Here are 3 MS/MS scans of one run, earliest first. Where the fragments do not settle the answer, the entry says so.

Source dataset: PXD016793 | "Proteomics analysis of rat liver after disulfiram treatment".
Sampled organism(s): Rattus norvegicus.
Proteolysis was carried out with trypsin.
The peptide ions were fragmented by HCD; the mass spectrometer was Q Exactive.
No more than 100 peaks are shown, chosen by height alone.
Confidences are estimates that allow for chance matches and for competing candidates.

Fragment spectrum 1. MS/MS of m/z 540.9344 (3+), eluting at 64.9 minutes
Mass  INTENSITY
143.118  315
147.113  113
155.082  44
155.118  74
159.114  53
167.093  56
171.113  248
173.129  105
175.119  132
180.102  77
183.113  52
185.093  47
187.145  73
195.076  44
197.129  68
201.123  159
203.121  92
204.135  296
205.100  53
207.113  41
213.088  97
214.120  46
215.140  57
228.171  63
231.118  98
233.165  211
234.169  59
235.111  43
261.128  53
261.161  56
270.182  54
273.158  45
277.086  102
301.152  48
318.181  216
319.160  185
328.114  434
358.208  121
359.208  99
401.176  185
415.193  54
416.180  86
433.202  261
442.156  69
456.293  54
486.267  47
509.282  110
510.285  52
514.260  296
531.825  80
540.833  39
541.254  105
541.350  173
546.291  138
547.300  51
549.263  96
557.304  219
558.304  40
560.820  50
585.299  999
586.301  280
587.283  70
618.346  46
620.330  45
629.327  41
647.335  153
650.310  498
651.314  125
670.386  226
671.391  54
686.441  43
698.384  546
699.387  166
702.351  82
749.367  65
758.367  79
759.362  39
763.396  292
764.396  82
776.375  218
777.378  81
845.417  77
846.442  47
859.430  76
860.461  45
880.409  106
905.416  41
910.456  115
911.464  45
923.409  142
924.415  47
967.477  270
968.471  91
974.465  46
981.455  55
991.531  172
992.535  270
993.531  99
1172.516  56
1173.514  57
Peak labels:
147.11	y1
204.14	y2
319.16	y3
433.20	y4
546.29	y5
647.34	y6
776.38	y7
923.41	y8
401.18	b3
514.26	b4
585.30	b5
698.38	b6
845.42	b7
974.47	b8
301.15	y3-H2O
415.19	y4-H2O
416.18	y4-NH3
629.33	y6-H2O
758.37	y7-H2O
905.42	y8-H2O
910.46	b8-CH4SO
486.27	a4
557.30	a5
670.39	a6
558.30	a5 isotope
586.30	b5 isotope
671.39	a6 isotope
699.39	b6 isotope
777.38	y7 isotope
911.46	b8-CH4SO isotope
924.42	y8 isotope
Putative peptide: RDEIAIM(+15.99)ETINN(+0.98)GK (prob. 75%) / RDEIAIM(+15.99)ETIN(+0.98)NGK (prob. 25%)
The site of the modification is ambiguous.

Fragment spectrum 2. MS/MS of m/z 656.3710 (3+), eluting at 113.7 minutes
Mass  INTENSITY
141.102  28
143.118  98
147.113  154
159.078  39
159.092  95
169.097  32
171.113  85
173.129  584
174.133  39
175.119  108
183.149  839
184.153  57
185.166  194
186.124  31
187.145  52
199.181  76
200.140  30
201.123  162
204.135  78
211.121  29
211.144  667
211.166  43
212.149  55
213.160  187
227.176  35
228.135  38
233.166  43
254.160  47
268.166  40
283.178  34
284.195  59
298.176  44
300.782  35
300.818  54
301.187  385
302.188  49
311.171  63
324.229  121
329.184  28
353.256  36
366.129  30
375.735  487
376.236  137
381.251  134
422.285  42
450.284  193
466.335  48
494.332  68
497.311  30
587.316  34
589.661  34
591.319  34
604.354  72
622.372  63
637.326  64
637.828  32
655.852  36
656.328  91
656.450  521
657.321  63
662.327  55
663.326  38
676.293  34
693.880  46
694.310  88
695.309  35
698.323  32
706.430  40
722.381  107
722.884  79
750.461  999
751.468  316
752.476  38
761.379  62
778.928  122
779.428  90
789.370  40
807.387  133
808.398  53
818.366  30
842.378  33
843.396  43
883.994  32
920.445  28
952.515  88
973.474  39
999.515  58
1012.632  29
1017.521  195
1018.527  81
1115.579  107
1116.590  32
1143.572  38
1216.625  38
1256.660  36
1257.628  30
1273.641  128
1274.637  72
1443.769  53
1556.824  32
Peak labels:
147.11	y1
204.14	y2
301.19	y3
497.31	y5
750.46	y7
375.74	y7++
952.52	y9
1115.58	y10
1216.63	y11
1273.64	y12
637.33	y12++
693.88	y13++
1443.77	y14
722.38	y14++
1556.82	y15
778.93	y15++
883.99	y17++
589.66	y17+++
201.12	b2
298.18	b3
186.12	y2-H2O
283.18	y3-H2O
173.13	a2
143.12	internal-IG-CO
159.08	internal-GT
171.11	internal-IG
183.15	internal-IP-CO
199.18	internal-II-CO
211.14	internal-IP
227.18	internal-II
228.14	internal-GLG
254.16	internal-PR
284.20	internal-IIG
324.23	internal-IPI
329.18	internal-GLGT
366.13	internal-YSD
381.25	internal-PIIG
450.28	internal-PRPV
494.33	internal-PIIGL
604.35	internal-PRPVPG
174.13	a2 isotope
184.15	internal-IP-CO isotope
212.15	internal-IP isotope
302.19	y3 isotope
376.24	y7++ isotope
637.83	y12++ isotope
722.88	y14++ isotope
751.47	y7 isotope
752.48	y7 2nd isotope
779.43	y15++ isotope
1116.59	y10 isotope
1274.64	y12 isotope
Putative peptide: SIPIIGLGTYSDPRPVPGK (prob. 99%)

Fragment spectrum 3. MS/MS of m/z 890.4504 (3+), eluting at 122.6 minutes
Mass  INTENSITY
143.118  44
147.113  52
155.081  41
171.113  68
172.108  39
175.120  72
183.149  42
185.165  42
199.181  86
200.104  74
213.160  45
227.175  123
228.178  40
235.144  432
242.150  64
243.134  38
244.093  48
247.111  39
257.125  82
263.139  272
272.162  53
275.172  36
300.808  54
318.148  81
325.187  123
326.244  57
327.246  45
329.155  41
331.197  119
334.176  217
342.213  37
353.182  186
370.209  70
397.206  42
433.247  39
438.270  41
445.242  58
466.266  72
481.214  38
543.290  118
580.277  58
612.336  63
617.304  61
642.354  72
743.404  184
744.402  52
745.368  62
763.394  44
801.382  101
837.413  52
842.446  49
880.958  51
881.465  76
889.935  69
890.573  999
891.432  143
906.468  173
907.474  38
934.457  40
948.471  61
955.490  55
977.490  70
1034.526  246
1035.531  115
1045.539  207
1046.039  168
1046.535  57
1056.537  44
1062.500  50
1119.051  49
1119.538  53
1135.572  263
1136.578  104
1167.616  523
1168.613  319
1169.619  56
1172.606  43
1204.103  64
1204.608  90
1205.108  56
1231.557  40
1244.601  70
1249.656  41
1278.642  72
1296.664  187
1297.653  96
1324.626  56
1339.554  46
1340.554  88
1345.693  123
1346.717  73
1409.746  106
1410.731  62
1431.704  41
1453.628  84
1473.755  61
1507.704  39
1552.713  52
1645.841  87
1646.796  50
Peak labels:
175.12	y1
329.16	y3
543.29	y5
642.35	y6
743.40	y7
906.47	y8
977.49	y9
1034.53	y10
1135.57	y11
1345.69	y13
1473.76	y14
1645.84	y16
948.47	y18++
1045.54	y20++
1119.05	y21++
1204.10	y23++
263.14	b2
334.18	b3
433.25	b4
580.28	b5
1324.63	b12
235.14	a2
272.16	internal-LTG
318.15	internal-AVM(+15.99)
617.30	internal-PPHIGD
744.40	y7 isotope
907.47	y8 isotope
1035.53	y10 isotope
1046.04	y20++ isotope
1046.54	y20++ 2nd isotope
1136.58	y11 isotope
1204.61	y23++ isotope
1205.11	y23++ 2nd isotope
Putative peptide: YVAVM(+15.99)PPHIGDQPLTGAYTVTLD(-18.01)GR (prob. 80%) / YVAVM(+15.99)PPHIGDQPLTGAYTVT(-18.01)LDGR (prob. 5%)
The site of the modification is ambiguous.